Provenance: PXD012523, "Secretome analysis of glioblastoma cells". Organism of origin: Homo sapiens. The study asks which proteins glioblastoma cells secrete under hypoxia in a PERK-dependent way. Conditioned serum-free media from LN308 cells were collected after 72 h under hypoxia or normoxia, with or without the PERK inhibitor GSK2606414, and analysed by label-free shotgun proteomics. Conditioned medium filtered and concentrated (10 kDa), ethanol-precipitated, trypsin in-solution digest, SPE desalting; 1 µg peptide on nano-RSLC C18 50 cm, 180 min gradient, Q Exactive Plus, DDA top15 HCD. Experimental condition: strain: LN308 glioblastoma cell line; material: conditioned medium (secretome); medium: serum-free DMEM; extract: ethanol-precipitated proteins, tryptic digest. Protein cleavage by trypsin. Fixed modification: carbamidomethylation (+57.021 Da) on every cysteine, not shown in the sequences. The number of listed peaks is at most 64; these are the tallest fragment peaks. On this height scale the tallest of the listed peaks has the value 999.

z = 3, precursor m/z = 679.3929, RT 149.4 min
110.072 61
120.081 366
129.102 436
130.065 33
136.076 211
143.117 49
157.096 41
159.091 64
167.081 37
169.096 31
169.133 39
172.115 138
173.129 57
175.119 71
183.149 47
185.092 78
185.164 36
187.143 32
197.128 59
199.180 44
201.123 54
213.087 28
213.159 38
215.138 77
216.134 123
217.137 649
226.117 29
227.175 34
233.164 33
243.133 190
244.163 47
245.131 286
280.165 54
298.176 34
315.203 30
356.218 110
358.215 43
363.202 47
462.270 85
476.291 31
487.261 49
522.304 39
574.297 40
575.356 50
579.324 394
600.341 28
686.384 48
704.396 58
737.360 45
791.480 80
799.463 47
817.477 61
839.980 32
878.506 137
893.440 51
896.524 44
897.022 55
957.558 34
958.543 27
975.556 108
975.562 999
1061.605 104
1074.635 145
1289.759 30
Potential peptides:
* MILELFSKVPSLVGSFIR | 99%
Modified residues: none; Elemental formula: C96H158N22O24S; Bond coverage: 12 of 17; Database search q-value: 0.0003; Protein: Glutathione S-transferase omega-1 (GSTO1, P78417); Precursor neutral mass: 2035.157 Da; Order not fixed by the main ion series: M1-I2, S7-K8, L12-V13, S15-I17
What each peak is:
175.12 y1
522.30 y4
579.32 y5
791.48 y7
878.51 y8
975.56 y9
1074.64 y10
1289.76 y12
839.98 y15++
896.52 y16++
245.13 b2
358.22 b3
487.26 b4
600.34 b5
1061.61 b9
957.56 y9-H2O
958.54 y9-NH3
217.14 a2
129.10 int. VG-CO
157.10 int. VG
167.08 int. PS-H2O
169.13 int. VP-CO
173.13 int. SL-CO
185.09 int. PS
185.16 int. LV-CO
197.13 int. VP
199.18 int. IL-CO
201.12 int. SL
213.16 int. LV
215.14 int. LE-CO
216.13 int. SK
227.18 int. IL
243.13 int. LE
280.17 int. PSL-H2O
298.18 int. PSL
315.20 int. SKV
356.22 int. ILE
363.20 int. FSK
462.27 int. FSKV
120.08 immonium F
897.02 y16++ iso1